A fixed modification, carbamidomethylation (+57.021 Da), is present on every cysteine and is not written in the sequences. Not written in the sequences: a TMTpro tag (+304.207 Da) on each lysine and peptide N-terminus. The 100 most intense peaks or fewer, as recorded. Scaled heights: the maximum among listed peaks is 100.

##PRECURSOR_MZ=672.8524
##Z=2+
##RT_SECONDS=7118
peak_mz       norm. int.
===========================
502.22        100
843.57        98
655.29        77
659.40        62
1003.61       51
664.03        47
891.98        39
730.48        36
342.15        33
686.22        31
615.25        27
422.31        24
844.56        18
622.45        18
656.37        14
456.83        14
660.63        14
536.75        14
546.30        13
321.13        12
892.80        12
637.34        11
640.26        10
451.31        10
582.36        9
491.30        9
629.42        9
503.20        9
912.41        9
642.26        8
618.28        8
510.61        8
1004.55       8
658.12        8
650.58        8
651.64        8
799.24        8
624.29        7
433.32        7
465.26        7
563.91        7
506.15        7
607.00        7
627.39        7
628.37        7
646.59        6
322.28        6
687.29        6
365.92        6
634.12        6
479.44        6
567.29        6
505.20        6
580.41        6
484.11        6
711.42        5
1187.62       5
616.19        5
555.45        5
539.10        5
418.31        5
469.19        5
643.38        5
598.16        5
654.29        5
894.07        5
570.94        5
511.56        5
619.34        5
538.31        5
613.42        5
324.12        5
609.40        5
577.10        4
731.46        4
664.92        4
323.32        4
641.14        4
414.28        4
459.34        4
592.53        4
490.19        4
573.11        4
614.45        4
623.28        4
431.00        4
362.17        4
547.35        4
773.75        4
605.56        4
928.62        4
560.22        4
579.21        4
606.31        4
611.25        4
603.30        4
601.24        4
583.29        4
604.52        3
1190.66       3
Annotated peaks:
342.15,y2
502.22,y3
615.25,y4
686.22,y5
912.41,y7
433.32,b1
546.30,b2
659.40,b3
730.48,b4
843.57,b5
1003.61,b6
324.12,y2-H2O
484.11,y3-H2O
664.03,prec-H2O 2+
503.20,y3 isotope
547.35,b2 isotope
616.19,y4 isotope
687.29,y5 isotope
731.46,b4 isotope
844.56,b5 isotope
1004.55,b6 isotope
Best candidate: QLIALCCY 0.99
Elemental formula: C53[13C]7H98N12[15N]2O16S2 | Monoisotopic mass: 1343.6902 Da | Matched intensity: 48% | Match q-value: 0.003 | Precursor neutral mass: 1343.690 Da | Specificity: one end was not made by the enzyme | Order not shown by the fragments: C7-Y8

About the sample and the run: The origin of the sample is Homo sapiens. Experimental condition: strain: HEK293; material: streptavidin pulldown of cell lysate; extract: biotinylated proteins (BASU proximity labelling, streptavidin enrichment); mixed conditions: ZIKV sfRNA-BoxB or control RNA motif, Zika virus or mock infection. Proteins were subjected to digestion with trypsin. Acquisition details: instrument Q Exactive HF, fragmentation CID. MS2 resolution: low (0.5 m/z tolerance).